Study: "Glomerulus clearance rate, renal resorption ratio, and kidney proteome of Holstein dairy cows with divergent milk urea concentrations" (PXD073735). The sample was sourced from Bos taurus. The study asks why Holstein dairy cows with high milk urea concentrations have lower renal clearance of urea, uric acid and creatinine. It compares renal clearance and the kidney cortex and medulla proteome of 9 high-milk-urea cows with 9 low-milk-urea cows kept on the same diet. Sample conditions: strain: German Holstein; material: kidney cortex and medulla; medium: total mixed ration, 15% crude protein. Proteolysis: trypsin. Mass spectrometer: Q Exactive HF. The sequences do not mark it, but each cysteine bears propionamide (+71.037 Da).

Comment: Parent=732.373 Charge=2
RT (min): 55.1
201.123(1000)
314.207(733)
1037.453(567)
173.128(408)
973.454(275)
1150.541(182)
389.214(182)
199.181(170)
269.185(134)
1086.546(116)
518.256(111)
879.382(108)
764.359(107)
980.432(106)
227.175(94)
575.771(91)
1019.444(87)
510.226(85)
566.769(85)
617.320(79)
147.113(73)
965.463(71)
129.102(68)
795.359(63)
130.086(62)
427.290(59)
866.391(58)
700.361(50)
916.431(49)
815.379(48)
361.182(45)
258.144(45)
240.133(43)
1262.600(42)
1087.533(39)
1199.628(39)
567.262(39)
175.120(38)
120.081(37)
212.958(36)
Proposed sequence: SLLLGTDM[Oxidation]VENQK
Posterior probability: 0.99
Modified residues: oxidation on M8 | Calculated mass: 1462.7337 Da | Matched intensity: 89% | Bonds covered: 10 of 12 | Organism: Bos taurus | Precursor neutral mass: 1462.731 Da
Annotated peaks:
m/z 147.113: y1+
m/z 389.214: y3+
m/z 518.256: y4+
m/z 617.320: y5+
m/z 764.359: y6+
m/z 879.382: y7+
m/z 980.432: y8+
m/z 1037.453: y9+
m/z 1150.541: y10+
m/z 575.771: y10++
m/z 201.123: b2+
m/z 314.207: b3+
m/z 427.290: b4+
m/z 129.102: y1-H2O+
m/z 130.086: y1-NH3+
m/z 258.144: y2-NH3+
m/z 700.361: y6-CH4SO+
m/z 916.431: y8-CH4SO+
m/z 973.454: y9-CH4SO+
m/z 1019.444: y9-H2O+
m/z 510.226: y9-H2O++
m/z 1086.546: y10-CH4SO+
m/z 566.769: y10-H2O++
m/z 567.262: y10-NH3++
m/z 1199.628: y11-CH4SO+
m/z 173.128: a2+
m/z 199.181: internal-LL-CO
m/z 227.175: internal-LL